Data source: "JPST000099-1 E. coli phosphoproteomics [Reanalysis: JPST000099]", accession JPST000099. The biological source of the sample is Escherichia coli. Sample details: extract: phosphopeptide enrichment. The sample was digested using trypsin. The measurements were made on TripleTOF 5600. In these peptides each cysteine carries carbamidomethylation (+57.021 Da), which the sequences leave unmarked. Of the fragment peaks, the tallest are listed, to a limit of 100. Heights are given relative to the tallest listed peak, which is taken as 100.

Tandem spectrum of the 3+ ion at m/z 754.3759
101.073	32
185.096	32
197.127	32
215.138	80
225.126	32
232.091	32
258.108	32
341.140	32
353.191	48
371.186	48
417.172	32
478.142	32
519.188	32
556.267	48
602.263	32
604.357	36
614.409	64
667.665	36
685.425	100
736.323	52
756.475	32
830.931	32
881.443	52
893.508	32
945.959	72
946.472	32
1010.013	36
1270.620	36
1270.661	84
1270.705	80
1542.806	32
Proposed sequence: EIQETTW[Trp->Kynurenin]VFDDHAAIVVQR
Reliability: toss-up, 40%
Neutral mass: 2260.106 Da
Identified fragments:
mz,ion
685.425,y6
1270.661,y11
215.138,a2
945.959,y16^2
614.409,y5
881.443,y15^2
371.186,b3
1010.013,y17^2
258.108,int QE
756.475,y7
101.073,imm Q
225.126,b2-H2O
830.931,y14^2